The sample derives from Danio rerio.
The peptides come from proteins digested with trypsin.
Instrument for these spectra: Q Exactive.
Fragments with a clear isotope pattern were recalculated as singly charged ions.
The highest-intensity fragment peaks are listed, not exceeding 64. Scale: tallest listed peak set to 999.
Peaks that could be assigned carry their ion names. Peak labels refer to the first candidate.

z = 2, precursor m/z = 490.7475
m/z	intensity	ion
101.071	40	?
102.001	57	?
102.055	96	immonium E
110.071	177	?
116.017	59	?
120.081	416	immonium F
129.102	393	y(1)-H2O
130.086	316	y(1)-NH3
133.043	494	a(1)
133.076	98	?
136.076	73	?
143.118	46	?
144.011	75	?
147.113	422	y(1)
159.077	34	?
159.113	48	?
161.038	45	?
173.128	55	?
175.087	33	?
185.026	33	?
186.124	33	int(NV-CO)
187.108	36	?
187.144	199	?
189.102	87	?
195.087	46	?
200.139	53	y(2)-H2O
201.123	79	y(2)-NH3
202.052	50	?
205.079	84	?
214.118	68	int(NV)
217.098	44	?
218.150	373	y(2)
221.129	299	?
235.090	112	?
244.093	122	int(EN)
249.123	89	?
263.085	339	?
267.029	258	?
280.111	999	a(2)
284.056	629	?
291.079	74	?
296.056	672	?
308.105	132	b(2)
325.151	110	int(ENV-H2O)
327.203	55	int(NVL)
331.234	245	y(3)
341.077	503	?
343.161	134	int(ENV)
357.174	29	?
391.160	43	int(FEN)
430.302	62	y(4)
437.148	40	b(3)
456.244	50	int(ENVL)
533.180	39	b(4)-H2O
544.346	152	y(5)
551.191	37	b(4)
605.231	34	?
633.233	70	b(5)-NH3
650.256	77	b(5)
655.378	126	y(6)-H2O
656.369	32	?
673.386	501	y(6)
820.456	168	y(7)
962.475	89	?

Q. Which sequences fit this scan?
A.
#1 C[Carbamidomethyl]FENVLAK | almost certain, 99%

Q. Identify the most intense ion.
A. m/z 280.111 corresponds to a(2), i.e. the first 2 residues (CF), charge 1+, minus CO.

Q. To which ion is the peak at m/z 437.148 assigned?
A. The ion observed at m/z 437.148 is b(3). It represents the first 3 residues (CFE), charge 1+.

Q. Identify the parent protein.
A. Glutathione S-transferase (gstp1.2, Q9DDU5), residues 129 to 136.